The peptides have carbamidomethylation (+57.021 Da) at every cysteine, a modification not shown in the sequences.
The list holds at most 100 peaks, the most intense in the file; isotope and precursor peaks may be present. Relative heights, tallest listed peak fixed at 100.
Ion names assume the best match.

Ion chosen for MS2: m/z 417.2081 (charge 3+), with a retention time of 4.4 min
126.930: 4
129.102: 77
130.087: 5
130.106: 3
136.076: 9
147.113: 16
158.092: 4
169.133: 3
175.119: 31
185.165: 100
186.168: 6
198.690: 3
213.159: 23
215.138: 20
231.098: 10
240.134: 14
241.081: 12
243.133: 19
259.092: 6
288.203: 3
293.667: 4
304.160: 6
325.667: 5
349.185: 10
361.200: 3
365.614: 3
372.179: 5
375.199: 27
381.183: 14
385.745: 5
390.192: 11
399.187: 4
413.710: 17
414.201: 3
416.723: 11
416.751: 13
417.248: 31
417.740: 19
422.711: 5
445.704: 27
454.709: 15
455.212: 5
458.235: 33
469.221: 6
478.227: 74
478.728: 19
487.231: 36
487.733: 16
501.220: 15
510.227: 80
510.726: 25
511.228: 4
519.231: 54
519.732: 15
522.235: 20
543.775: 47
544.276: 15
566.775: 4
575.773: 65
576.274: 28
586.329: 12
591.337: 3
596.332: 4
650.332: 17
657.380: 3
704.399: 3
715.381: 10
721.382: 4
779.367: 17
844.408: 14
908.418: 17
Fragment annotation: 175.12 y1, 304.16 y2, 375.20 y3, 522.24 y4, 650.33 y5, 325.67 y5 2+, 779.37 y6, 390.19 y6 2+, 908.42 y7, 454.71 y7 2+, 519.23 y8 2+, 575.77 y9 2+, 213.16 b2, 158.09 y1-NH3, 458.24 y4-CH4SO, 586.33 y5-CH4SO, 293.67 y5-CH4SO 2+, 381.18 y6-H2O 2+, 422.71 y7-CH4SO 2+, 445.70 y7-H2O 2+, 487.23 y8-CH4SO 2+, 510.23 y8-H2O 2+, 543.78 y9-CH4SO 2+, 566.78 y9-H2O 2+, 185.17 a2, 215.14 int LE-CO, 231.10 int EE-CO, 241.08 int EE-H2O, 243.13 int LE, 259.09 int EE, 501.22 int LEEE, 186.17 a2 isotope, 455.21 y7 2+ isotope, 487.73 y8-CH4SO 2+ isotope, 510.73 y8-H2O 2+ isotope, 511.23 y8-H2O 2+ 2nd isotope, 519.73 y8 2+ isotope, 544.28 y9-CH4SO 2+ isotope, 576.27 y9 2+ isotope
Match: VLEEEKM(ox)AER
Confidence in the match: secure
Mods: oxidation on M7
Formula: C51H88N14O20S
Theoretical neutral mass: 1248.6020 Da
Error: +0.4 ppm
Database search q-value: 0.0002
Neutral mass: 1248.602 Da
Order not fixed by the main ion series: none

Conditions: Proteins were proteolysed with trypsin. Fragmentation technique: HCD.